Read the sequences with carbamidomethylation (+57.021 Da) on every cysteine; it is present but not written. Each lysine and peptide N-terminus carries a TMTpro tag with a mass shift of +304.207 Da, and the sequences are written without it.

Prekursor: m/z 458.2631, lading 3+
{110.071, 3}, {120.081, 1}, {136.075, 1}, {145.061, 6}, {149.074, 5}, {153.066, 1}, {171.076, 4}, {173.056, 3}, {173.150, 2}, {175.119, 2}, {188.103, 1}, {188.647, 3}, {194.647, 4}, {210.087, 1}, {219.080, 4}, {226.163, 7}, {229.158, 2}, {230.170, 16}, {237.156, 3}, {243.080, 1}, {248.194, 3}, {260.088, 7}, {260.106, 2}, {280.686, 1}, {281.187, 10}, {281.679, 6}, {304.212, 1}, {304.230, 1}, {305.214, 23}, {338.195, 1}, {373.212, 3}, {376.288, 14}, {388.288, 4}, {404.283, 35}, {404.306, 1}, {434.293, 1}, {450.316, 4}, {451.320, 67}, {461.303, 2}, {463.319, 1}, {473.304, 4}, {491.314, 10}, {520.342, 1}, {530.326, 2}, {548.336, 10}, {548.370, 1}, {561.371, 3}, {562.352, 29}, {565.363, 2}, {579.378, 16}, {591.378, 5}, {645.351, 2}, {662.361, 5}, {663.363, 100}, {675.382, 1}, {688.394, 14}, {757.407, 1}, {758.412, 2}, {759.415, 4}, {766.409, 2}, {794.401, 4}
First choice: VSGDMQK (very strong, 99%)
Modifications: only the fixed ones
Elemental formula: C46[13C]14H103N11[15N]4O18S
Intensity explained: 75%
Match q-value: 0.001
Protein: 14 kDa phosphohistidine phosphatase (PHPT1, Q9NRX4)
Residues: 60-66
Organism: Homo sapiens
Precursor neutral mass: 1371.767 Da
Residues whose order the peaks leave open: none
Assigned peaks: 145.061 [internal-SG], 173.056 [internal-GD], 226.163 [y1++], 260.088 [internal-SGD], 260.106 [internal-MQ], 281.679 [y2-NH3++], 305.214 [whole tag], 376.288 [a1], 404.283 [b1], 434.293 [y1-NH3], 451.320 [y1], 463.319 [a2], 473.304 [b2-H2O], 491.314 [b2], 520.342 [a3], 530.326 [b3-H2O], 548.336 [b3], 561.371 [y2-H2O], 562.352 [y2-NH3], 579.378 [y2], 645.351 [b4-H2O], 663.363 [b4], 766.409 [a5], 794.401 [b5]

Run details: Sample origin: Homo sapiens. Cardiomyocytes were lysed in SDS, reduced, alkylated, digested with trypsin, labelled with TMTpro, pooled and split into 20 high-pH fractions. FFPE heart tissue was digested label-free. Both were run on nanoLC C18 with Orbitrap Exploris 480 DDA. Proteins were cut into peptides with trypsin. Spectra were recorded on Orbitrap Exploris 480 using HCD fragmentation.